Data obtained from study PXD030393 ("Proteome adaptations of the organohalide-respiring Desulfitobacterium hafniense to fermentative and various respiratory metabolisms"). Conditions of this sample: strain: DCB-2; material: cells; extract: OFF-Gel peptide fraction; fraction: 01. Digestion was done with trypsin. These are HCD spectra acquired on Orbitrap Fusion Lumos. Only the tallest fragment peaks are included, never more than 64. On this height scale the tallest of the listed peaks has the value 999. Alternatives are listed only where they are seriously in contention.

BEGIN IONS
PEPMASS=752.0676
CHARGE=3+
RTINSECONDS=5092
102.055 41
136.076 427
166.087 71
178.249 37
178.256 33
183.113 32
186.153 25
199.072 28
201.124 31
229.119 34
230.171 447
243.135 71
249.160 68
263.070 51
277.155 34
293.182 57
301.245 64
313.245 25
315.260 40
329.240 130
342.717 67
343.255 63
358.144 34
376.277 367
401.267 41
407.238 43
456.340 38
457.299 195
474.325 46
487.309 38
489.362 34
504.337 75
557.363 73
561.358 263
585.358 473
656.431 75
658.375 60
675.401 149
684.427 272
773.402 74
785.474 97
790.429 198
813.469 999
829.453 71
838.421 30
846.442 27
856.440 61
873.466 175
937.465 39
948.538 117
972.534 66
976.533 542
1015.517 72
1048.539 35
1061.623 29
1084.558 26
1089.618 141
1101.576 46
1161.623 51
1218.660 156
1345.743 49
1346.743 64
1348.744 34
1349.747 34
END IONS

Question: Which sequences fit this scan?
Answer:
  [TMT6plex]-VQQVEYLEVM[Oxidation]DNGQK[TMT6plex] (99%)

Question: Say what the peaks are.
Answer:
102.055,imm(E)
136.076,imm(Y)
201.124,int. VE-28
229.119,int. VE
230.171,tag ion
243.135,int. LE
249.160,int. YL-28
263.070,int. M[Oxidation]D
277.155,int. YL
301.245,a1
329.240,b1
376.277,y1
457.299,b2
487.309,y2-17
504.337,y2
557.363,a3
561.358,y3
585.358,b3
656.431,a4
658.375,y4-17
675.401,y4
684.427,b4
773.402,y5-17
785.474,a5
790.429,y5
813.469,b5
873.466,y6-64
937.465,y6
948.538,a6
972.534,y7-64
976.533,b6
1061.623,a7
1089.618,b7
1101.576,y8-64
1218.660,b8

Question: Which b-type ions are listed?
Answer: b1, b2, b3, b4, b5, b6, b7 and b8.

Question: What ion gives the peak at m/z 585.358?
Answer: What appears at m/z 585.358 is b3, namely the first 3 residues (VQQ), charge 1+.

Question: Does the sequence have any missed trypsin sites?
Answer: There are none.

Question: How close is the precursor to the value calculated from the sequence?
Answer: The m/z calculates to 752.0645, so the error is +4.1 ppm.